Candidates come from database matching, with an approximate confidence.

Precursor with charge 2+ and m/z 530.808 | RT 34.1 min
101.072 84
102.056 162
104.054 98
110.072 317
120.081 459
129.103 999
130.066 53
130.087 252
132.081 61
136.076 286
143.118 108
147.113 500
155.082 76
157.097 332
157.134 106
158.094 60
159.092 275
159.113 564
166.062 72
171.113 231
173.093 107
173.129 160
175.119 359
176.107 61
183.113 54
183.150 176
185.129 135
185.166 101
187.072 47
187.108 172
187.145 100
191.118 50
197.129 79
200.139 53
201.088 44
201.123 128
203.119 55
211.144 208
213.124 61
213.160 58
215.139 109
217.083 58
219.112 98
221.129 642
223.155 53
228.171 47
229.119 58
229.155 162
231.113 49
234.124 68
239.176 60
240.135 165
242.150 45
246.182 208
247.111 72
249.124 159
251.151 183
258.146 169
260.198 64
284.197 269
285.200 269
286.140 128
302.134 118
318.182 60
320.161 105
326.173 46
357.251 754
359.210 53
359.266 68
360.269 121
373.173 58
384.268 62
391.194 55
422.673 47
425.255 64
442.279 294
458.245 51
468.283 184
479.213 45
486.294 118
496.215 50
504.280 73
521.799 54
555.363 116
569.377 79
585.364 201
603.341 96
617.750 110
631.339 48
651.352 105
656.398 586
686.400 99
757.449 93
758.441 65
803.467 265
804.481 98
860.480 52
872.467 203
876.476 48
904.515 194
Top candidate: GVTFAVEPIK (99%)
PTMs: none
Monoisotopic mass: 1059.5964 Da
Bonds covered: 8 of 9
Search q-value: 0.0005
Order not fixed by the main ion series: G1-V2
Assigned peaks: 129.10 (a2); 357.25 (y3); 656.40 (y6); 147.11 (y1); 120.08 (immonium F); 157.10 (b2); 803.47 (y7); 130.09 (y1-NH3); 585.36 (y5); 904.52 (y8); 468.28 (y4-H2O); 258.15 (b3); 240.14 (b3-H2O); 102.06 (immonium E); 486.29 (y4); 320.16 (internal TFA); 260.20 (y2); 318.18 (internal FAV); 521.80 (precursor-H2O 2+); 458.25 (b5-H2O); 326.17 (internal VEP)
Probably co-isolated: SVDAMIPIGR (2+, m/z 529.79): 175.12 (y1); 187.11 (b2); 302.13 (b3); 373.17 (b4); 442.28 (y4); 555.36 (y5); 686.40 (y6); 872.47 (y8)

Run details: The peptides come from proteins digested with trypsin. Acquired on Q Exactive.